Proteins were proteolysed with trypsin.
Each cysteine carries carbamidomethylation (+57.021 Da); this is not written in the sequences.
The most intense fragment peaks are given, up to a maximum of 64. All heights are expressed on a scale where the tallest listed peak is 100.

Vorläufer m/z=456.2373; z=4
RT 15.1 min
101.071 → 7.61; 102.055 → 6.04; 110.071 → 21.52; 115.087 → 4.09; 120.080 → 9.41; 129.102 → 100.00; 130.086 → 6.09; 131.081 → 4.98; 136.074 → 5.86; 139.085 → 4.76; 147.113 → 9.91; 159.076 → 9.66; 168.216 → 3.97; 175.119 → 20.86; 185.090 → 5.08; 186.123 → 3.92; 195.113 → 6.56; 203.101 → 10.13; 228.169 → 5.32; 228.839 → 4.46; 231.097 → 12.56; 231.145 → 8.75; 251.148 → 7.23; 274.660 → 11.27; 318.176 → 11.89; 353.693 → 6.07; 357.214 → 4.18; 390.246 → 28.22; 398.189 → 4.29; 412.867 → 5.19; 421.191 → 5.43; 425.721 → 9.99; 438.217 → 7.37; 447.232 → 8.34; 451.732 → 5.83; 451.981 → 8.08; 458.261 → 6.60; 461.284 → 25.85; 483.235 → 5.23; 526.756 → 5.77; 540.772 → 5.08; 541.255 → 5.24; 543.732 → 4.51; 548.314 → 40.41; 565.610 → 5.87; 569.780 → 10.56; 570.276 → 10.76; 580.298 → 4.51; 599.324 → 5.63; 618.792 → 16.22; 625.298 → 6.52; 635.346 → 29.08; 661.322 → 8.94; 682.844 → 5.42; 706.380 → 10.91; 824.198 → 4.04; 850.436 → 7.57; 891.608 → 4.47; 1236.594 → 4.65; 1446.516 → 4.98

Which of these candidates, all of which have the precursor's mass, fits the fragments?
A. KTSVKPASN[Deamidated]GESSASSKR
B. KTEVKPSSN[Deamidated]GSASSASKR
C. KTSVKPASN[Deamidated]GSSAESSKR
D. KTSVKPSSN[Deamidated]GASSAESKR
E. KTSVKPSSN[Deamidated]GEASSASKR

B fits best. Ion matches (b and y): 6 for A, 20 for B, 2 for C, 2 for D and 10 for E.

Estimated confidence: very strong
Peak labels:
- 102.055: imm(E)
- 131.081: SA-CO internal
- 159.076: SA internal
- 175.119: y1
- 185.090: PS internal
- 203.101: TE-CO internal
- 228.169: VK internal
- 231.097: TE internal
- 231.145: y4++
- 274.660: y5++
- 318.176: y6++
- 353.693: y7++
- 357.214: EVK internal
- 390.246: y3
- 412.867: y13+++
- 425.721: y9++
- 451.732: precursor-H2O++++
- 451.981: precursor-NH3++++
- 458.261: b4
- 461.284: y4
- 483.235: y10++
- 526.756: y11++
- 548.314: y5
- 570.276: y12++
- 618.792: y13++
- 635.346: y6
- 682.844: y14++
- 706.380: y7
- 850.436: y9
- 1236.594: y13